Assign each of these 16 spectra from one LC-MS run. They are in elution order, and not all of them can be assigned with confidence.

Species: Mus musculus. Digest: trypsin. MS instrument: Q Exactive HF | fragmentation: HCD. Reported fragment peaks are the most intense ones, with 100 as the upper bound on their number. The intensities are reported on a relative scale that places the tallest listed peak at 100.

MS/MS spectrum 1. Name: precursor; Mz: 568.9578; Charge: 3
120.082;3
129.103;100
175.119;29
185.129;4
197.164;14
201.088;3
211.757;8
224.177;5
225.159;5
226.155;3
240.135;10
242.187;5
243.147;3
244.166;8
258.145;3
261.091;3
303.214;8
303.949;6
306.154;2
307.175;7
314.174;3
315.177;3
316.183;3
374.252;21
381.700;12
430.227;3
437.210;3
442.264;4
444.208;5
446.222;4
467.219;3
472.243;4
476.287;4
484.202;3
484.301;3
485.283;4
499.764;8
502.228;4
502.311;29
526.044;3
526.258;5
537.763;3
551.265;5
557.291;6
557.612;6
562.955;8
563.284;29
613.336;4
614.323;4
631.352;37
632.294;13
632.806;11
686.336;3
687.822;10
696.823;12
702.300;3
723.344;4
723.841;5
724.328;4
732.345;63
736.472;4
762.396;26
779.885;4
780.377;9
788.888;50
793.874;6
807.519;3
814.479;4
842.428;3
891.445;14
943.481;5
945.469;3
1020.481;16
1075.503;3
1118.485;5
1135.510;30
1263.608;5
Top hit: no reliable match
Observed mass: 1703.852 Da

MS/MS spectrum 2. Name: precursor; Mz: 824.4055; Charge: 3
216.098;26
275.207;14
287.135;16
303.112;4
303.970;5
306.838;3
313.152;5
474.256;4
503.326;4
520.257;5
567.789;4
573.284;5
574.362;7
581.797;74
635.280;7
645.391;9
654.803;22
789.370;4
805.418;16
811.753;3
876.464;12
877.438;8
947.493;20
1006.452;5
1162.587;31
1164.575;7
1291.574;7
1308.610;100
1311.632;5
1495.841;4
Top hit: PM[+15.9949]LVC[+57.0215]SSAVGSWSYSQQRRQK, less likely, 35% / something else, more likely than not, 65%
Observed mass: 2470.195 Da
Peak assignments: y9-18^2 581.797; y13^2 805.418; y9-18 1162.587; b12 1291.574

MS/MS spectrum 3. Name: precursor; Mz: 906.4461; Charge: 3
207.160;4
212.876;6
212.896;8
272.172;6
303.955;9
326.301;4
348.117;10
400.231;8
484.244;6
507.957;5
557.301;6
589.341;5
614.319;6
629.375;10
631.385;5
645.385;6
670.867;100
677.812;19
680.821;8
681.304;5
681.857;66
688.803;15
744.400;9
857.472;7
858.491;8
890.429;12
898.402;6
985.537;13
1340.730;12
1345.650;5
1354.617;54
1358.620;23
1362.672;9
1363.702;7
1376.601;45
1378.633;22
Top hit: unidentified
Observed mass: 2716.316 Da

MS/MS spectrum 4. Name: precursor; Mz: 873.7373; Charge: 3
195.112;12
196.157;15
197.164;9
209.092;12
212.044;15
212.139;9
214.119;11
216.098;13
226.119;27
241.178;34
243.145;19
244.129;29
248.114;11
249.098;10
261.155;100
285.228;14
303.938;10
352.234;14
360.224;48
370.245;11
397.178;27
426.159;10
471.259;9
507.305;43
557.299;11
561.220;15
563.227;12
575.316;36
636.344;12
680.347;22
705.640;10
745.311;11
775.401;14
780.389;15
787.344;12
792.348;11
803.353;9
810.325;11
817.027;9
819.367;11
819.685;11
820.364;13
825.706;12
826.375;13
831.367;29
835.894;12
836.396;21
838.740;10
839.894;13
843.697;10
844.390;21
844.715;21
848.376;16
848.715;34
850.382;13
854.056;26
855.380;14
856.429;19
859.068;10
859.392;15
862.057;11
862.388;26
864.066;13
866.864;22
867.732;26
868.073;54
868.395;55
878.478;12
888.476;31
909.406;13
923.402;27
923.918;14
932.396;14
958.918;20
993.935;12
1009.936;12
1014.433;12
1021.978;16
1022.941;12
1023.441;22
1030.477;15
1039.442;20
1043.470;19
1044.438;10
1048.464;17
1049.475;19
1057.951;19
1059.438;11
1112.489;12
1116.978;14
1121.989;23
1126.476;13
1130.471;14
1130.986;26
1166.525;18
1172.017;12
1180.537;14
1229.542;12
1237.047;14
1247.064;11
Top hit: KIQHELEEAEERADIAESQVNK plus an iron(III) ion in place of three protons (+52.911 Da), site not determined, about even, 45% / KLQHELEEAEERADIAESQVNK + an iron(III) ion in place of three protons (+52.911 Da) (site open), about even, 45%
Mass alone cannot separate the I and L versions.
Observed mass: 2618.190 Da
Peak assignments (first sequence): y2-18 243.145; y2-17 244.129; y2 261.155; b3-18 352.234; y3 360.224; b3 370.245; y4-17 471.259; b4 507.305; y5-18 557.299; y5 575.316; b5 636.344; y12^2 680.347; y7 775.401; y14^2 780.389; precursor-18^3 867.732; precursor-18^3 iso1 868.073; b7 878.478; y8 888.476; b17-17^2 1014.433; b17^2 1022.941; b17^2 iso1 1023.441; b18-17^2 1057.951; y19-17^2 1116.978; b19-17^2 1121.989; b21^2 1237.047

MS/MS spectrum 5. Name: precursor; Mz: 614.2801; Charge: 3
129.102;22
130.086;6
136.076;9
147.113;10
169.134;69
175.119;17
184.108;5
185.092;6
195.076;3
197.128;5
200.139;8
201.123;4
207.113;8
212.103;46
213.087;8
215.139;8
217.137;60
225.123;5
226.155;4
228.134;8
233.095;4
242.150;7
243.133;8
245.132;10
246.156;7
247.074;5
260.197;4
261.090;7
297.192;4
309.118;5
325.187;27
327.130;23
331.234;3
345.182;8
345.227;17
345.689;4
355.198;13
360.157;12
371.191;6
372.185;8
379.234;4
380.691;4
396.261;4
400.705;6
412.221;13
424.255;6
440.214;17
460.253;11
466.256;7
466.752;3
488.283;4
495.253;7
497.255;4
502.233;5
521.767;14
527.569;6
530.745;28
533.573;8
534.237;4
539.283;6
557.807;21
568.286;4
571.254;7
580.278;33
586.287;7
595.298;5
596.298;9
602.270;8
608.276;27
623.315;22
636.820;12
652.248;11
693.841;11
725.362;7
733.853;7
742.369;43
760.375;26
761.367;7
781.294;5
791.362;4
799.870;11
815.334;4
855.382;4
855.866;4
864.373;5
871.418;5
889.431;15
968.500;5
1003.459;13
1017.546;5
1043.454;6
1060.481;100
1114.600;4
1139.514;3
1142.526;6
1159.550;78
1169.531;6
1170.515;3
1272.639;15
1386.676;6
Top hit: IEELEEEIEAERASR + a calcium ion in place of two protons (+37.947 Da) (site open), about even, 40% / something else, about even, 60%
Observed mass: 1839.818 Da
Peak assignments: y1 175.119; a2 215.139; b2-18 225.123; b2 243.133; y6^2 345.182; y7-18^2 400.705; y8^2 466.256; y9-18^2 521.767; y13^3 533.573; y10-18^2 586.287; y10^2 595.298; precursor-18^3 608.276; b5 652.248; b6 781.294; y14-18^2 855.382; y14-17^2 855.866; y14^2 864.373

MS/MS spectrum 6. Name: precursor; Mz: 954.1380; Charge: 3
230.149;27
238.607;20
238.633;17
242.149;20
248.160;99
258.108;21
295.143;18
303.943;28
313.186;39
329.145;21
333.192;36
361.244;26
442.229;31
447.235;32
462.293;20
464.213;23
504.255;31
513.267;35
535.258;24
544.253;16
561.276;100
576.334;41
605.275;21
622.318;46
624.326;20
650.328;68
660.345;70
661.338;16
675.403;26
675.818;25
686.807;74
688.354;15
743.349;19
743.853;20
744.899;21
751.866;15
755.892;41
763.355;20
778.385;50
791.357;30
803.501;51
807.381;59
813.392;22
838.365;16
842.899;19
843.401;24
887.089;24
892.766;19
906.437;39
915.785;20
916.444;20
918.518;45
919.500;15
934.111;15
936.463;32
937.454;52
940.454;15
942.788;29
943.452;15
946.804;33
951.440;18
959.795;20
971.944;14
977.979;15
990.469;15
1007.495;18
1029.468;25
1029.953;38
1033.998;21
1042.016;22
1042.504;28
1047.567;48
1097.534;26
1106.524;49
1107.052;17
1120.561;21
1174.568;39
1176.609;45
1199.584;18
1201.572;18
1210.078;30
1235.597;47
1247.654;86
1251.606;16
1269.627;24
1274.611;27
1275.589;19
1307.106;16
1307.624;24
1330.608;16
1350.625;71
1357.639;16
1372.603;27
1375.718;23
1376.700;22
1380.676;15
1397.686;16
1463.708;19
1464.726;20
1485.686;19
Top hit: ALQEAHQQTLDDLQAEEDKVNTLTK, carrying a sodium ion in place of a proton (+21.982 Da) at an undetermined site, highly likely, 90%
Observed mass: 2859.392 Da
Peak assignments: y2-18 230.149; internal-LQ 242.149; y2 248.160; internal-QE 258.108; b3 313.186; internal-QEA 329.145; y3 361.244; b4 442.229; y4 462.293; b9^2 504.255; b5 513.267; y5 576.334; y11^2 624.326; b6 650.328; y6 675.403; b12^2 686.807; y12^2 688.354; b13^2 743.349; b13^2 iso1 743.853; y13^2 744.899; b7 778.385; y7 803.501; b14^2 807.381; y14^2 813.392; b15^2 842.899; b15^2 iso1 843.401; y23^3 892.766; b8 906.437; y8 918.518; b17^2 971.944; y17^2 977.979; b9-17 990.469; b9 1007.495; b18^2 1029.468; y18^2 1042.016; y9 1047.567; y19-17^2 1097.534; b10 1120.561; y20^2 1174.568; y10 1176.609; y21-17^2 1201.572; y21^2 1210.078; b11 1235.597; y11 1247.654; y22^2 1274.611; b23^2 1307.106; b24^2 1357.639; b12 1372.603; y12 1375.718; b13 1485.686

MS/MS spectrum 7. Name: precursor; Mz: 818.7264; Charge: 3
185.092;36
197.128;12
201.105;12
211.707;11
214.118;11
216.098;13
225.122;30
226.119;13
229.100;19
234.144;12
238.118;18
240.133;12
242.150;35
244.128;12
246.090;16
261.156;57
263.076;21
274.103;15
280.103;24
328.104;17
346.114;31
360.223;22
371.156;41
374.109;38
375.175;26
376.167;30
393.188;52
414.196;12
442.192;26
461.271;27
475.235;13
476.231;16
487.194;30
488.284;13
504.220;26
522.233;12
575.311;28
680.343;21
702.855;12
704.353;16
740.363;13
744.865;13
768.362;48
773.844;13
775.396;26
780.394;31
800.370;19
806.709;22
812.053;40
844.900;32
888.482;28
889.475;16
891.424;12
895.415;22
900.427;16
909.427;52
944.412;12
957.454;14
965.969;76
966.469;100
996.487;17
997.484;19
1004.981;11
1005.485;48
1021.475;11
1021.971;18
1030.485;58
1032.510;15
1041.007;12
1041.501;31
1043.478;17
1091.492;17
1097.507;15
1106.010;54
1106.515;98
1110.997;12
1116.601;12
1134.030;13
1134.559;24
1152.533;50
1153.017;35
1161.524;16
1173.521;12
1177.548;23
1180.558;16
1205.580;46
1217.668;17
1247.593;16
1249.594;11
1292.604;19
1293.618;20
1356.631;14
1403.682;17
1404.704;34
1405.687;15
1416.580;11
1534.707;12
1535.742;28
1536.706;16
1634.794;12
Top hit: IQH[+15.9949]ELEEAEERADIAESQVNK, about even, 45% / LQH[+15.9949]ELEEAEERADIAESQVNK, about even, 45%
Mass alone cannot separate the I and L versions.
Observed mass: 2453.157 Da
Peak assignments (first sequence): b2-17 225.122; b2 242.150; y2-17 244.128; y2 261.156; y3 360.223; b6-17^2 375.175; y4 488.284; y5 575.311; y12^2 680.343; y6 704.353; y13^2 744.865; y7 775.396; y14^2 780.394; y15^2 844.900; y8 888.482; b7 895.415; y16-18^2 900.427; y16^2 909.427; y17-17^2 957.454; y17^2 965.969; b8 966.469; y18-18^2 1021.475; y18-17^2 1021.971; y18^2 1030.485; b19^2 1097.507

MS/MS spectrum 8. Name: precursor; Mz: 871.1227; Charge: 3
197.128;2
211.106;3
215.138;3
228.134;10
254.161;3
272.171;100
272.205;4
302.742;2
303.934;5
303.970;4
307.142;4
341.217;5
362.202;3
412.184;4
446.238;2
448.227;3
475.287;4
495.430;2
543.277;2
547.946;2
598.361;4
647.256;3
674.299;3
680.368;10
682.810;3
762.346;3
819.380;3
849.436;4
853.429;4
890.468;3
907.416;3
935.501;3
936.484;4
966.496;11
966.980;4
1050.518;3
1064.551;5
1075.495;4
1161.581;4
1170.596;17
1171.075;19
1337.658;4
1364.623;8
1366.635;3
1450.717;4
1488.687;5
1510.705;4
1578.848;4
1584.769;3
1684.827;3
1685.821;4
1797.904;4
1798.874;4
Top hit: VDQSILTGESVSVIKHTDPVPDPR, carrying a sodium ion in place of a proton (+21.982 Da) at an undetermined site, about even, 40% / something else, about even, 60%
Observed mass: 2610.346 Da
Peak assignments: internal-PV 197.128; internal-LT 215.138; y2-18 254.161; y2 272.171; b4-18 412.184; b5 543.277; y6 680.368; b16-18^2 849.436; y16-18^2 890.468; b18^2 966.496; b20^2 1064.551; y10 1161.581; b22^2 1170.596; b13 1337.658; b14 1450.717; b15 1578.848; y16 1797.904

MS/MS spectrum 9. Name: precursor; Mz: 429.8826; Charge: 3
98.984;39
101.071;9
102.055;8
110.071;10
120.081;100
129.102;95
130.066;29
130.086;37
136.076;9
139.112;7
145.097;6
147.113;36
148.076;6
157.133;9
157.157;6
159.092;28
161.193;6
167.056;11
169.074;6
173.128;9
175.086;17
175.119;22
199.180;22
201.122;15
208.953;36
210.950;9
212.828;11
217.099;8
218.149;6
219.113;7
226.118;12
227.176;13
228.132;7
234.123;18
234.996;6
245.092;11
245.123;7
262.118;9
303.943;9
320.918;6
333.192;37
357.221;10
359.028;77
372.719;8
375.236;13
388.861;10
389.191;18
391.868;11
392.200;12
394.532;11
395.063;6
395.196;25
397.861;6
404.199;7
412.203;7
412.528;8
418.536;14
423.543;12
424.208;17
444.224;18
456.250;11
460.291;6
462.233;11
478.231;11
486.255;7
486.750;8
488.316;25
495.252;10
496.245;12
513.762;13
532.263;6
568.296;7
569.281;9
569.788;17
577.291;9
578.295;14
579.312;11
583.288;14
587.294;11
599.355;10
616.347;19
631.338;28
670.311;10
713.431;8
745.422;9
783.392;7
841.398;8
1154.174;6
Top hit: NFDKILAEWK, carrying an aluminium ion in place of three protons (+23.958 Da) at an undetermined site, highly likely, 90%
Observed mass: 1286.626 Da
Peak assignments: immonium F 120.081; y1-18 129.102; y1-17 130.086; y1 147.113; immonium W 159.092; a2 234.123; b2-17 245.092; b2 262.118; y2 333.192; y9^3 391.868; y6^2 392.200; precursor-17^3 424.208; y7^2 456.250; b8^2 478.231; y8^2 513.762; y9-18^2 578.295; y9^2 587.294; y5 670.311; y6 783.392

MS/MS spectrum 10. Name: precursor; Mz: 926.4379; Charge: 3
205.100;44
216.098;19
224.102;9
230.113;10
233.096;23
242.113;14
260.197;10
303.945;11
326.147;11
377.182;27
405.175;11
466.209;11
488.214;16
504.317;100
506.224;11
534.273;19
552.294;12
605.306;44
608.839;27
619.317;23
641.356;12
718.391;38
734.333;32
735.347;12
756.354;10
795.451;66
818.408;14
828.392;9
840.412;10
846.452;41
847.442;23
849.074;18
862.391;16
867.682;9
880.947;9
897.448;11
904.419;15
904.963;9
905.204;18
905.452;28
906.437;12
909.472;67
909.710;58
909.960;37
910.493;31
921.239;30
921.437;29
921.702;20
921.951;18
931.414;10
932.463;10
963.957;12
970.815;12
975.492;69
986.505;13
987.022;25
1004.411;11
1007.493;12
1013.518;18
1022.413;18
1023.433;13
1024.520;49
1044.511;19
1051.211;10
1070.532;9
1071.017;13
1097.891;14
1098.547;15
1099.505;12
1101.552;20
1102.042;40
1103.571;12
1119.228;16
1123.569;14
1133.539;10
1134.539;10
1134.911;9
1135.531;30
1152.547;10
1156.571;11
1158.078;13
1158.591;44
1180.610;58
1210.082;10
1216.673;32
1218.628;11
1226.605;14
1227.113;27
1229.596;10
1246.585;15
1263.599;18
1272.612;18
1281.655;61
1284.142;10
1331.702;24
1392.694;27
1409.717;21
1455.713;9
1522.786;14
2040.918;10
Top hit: MTPSGYTLDQ[+0.9840]C[+57.0215]IQTGVDNPGHPFIK, highly likely, 90% / MTPSGYTLDQC[+57.0215]IQTGVDNPGHPFIK picked at isotope +1, less likely, 5%
The 1 Da shift has two readings: isotope or deamidation.
Matched intensity: 28% | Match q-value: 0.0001 | Protein's organism: Mus musculus | Observed mass: 2776.292 Da
Peak assignments (first sequence): a2 205.100; internal-PSG-18 224.102; b2 233.096; internal-PSG 242.113; y2 260.197; internal-PSGY 405.175; y4 504.317; internal-PSGYT 506.224; y7 795.451; y23^3 849.074; y16-18^2 897.448; y16^2 906.437; y17^2 963.957; y9-17 1007.493; y9 1024.520; y19^2 1071.017; y20^2 1152.547; y11 1180.610; y12 1281.655; y13-17 1392.694; y13 1409.717; y14 1522.786

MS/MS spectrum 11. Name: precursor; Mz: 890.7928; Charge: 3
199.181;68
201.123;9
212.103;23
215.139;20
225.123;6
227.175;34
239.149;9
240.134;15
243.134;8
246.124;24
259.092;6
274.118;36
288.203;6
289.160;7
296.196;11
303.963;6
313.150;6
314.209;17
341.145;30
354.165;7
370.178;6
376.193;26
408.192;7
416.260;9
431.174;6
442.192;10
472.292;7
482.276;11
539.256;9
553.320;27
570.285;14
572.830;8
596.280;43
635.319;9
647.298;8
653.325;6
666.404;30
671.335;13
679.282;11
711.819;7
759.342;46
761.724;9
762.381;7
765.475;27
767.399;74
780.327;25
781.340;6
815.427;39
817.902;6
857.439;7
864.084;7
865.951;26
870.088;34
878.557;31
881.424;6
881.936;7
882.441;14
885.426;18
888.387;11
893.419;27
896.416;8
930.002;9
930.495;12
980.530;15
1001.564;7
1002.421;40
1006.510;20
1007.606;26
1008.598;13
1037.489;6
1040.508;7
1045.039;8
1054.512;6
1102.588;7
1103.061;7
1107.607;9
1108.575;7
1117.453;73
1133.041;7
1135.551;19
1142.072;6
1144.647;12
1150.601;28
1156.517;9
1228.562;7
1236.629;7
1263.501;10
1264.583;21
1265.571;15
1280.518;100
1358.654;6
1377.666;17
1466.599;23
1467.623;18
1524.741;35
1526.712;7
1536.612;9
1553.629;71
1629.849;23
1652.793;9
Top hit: C[+57.0215]IVPNEN[+0.9840]KTPGVMDSFLVLHQLR picked at isotope +2, about even, 40% / C[+57.0215]IVPN[+0.9840]ENKTPGVMDSFLVLHQLR picked at isotope +2, less likely, 30% / C[+57.0215]IVPNENKTPGVMDSFLVLHQLR picked at isotope +3, less likely, 10% / something else, less likely, 20%
The 1 Da shift has two readings: isotope or deamidation.
Observed mass: 2669.357 Da (M+2 peak)
Peak assignments (first sequence): a2 246.124; b2 274.118; y2 288.203; y3 416.260; y4 553.320; y5 666.404; y6 765.475; y7 878.557; y8-17 1008.598

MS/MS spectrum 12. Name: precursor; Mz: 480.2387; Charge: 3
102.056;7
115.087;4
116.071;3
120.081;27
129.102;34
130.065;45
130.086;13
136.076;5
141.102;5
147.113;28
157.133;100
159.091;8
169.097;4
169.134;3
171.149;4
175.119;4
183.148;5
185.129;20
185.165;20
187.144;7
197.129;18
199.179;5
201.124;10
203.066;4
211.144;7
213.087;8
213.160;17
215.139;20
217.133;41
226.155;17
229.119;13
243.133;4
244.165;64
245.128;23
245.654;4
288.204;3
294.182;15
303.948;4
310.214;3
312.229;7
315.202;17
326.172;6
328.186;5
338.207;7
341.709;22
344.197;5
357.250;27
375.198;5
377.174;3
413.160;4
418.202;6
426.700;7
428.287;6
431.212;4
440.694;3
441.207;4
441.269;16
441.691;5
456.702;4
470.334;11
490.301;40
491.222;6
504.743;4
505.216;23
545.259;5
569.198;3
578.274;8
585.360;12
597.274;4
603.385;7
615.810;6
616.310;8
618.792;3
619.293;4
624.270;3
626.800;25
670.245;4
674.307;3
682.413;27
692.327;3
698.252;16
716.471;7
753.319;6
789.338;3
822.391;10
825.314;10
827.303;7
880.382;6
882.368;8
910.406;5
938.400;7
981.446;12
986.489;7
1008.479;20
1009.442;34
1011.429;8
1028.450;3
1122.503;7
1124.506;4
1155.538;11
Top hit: unidentified
Observed mass: 1437.694 Da

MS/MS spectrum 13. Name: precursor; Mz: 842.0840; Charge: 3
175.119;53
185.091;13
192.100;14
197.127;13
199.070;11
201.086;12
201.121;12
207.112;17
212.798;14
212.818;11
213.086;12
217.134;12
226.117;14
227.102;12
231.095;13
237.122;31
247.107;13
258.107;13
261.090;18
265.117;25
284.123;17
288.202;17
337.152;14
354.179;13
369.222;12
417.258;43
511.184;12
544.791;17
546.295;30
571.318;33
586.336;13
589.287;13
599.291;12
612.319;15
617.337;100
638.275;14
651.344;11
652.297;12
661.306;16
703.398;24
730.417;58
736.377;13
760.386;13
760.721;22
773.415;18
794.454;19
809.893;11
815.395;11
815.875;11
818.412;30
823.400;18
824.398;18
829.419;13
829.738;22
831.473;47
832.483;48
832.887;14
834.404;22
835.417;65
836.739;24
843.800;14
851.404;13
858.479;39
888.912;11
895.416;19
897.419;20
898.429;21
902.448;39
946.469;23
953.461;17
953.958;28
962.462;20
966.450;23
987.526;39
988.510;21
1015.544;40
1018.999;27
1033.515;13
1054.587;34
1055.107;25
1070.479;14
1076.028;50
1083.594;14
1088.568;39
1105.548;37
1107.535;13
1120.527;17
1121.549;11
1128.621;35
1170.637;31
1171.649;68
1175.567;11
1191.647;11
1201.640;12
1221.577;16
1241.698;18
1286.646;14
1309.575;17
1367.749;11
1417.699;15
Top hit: ENKNLQQEISDLTEQIAEGGKR with an aluminium ion in place of three protons (+23.958 Da) (unlocalised), about even, 40% / something else, about even, 60%
Observed mass: 2523.230 Da
Peak assignments: y1 175.119; internal-AEG 258.107; b3-18 354.179; y4 417.258; y10^2 544.791; y5 546.295; y6 617.337; y7 730.417; y15^2 835.417; y8 858.479; b15-18^2 888.912; y9 987.526; y10 1088.568; b21^2 1175.567; y11 1201.640

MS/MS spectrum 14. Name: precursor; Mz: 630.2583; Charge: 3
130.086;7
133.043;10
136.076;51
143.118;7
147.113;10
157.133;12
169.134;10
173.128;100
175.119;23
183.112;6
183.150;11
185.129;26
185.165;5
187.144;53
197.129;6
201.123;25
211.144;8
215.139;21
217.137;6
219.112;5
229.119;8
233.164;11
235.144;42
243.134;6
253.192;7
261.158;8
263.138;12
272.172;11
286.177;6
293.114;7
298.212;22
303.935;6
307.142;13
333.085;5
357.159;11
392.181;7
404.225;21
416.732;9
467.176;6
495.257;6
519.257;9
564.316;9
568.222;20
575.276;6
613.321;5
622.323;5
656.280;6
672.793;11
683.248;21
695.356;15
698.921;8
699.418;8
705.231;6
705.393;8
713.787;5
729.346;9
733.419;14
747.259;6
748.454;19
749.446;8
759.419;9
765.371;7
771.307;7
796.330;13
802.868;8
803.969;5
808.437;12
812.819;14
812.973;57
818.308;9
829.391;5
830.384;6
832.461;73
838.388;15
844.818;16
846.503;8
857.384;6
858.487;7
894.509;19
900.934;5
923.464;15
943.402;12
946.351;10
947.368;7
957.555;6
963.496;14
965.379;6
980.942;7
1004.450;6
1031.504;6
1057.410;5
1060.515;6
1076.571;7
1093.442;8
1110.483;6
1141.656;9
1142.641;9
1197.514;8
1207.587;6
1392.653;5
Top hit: unknown
Observed mass: 1887.753 Da

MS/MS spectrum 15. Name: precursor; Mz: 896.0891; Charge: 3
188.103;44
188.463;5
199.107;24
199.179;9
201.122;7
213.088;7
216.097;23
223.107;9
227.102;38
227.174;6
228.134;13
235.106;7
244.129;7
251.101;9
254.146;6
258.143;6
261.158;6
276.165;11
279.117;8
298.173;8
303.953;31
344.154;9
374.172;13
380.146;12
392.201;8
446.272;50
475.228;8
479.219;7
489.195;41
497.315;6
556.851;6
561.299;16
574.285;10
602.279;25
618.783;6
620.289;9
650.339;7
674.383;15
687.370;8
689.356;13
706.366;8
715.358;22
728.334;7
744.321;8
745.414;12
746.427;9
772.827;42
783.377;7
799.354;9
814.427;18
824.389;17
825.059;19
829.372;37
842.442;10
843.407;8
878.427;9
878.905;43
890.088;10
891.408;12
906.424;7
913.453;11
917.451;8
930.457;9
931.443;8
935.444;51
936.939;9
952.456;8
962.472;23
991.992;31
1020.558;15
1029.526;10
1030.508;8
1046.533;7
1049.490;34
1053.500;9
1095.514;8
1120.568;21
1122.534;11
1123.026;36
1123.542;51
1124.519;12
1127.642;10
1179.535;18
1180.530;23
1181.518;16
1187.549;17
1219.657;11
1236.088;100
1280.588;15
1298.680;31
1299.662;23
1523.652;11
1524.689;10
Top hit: no confident match
Observed mass: 2685.245 Da

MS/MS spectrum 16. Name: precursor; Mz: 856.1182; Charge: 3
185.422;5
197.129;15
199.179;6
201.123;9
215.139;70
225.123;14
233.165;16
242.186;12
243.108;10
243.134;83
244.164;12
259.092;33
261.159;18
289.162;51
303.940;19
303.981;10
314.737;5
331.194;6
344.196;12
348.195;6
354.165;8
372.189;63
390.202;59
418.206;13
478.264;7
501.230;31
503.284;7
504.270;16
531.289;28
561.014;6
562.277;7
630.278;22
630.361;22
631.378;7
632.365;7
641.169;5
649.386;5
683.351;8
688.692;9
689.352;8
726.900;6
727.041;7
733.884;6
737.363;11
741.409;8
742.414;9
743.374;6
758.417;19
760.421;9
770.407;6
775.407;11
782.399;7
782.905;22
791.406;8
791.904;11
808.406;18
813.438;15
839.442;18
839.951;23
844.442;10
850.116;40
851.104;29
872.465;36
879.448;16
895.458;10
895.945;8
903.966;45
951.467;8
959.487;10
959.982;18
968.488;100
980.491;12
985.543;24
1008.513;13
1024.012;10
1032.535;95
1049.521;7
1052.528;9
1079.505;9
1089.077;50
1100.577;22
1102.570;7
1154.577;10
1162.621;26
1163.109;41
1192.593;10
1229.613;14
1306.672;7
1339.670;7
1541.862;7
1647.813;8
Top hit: ELFLKEEISLLEDLNQVIENR plus a sodium ion in place of a proton (+21.982 Da), site not determined, highly likely, 90%
Protein's organism: Mus musculus | Observed mass: 2565.333 Da
Peak assignments: internal-IS 201.123; a2 215.139; b2-18 225.123; internal-LF-28 233.165; internal-LK 242.186; internal-NQ 243.108; b2 243.134; internal-EE 259.092; internal-LF 261.159; y2 289.162; b3-18 372.189; b3 390.202; y3 418.206; b4 503.284; y4 531.289; y5 630.361; b5 631.378; b12^2 733.884; b6-18 742.414; y6 758.417; b6 760.421; y19^3 775.407; b13-18^2 782.399; y13^2 782.905; b13^2 791.406; b13^2 iso1 791.904; y14^2 839.442; y14^2 iso1 839.951; precursor-18^3 850.116; y7 872.465; y15-17^2 895.458; y15^2 903.966; y16-18^2 959.487; b16-18^2 959.982; y16^2 968.488; y8 985.543; y17-17^2 1024.012; y17^2 1032.535; y18^2 1089.077; y9 1100.577; y19^2 1162.621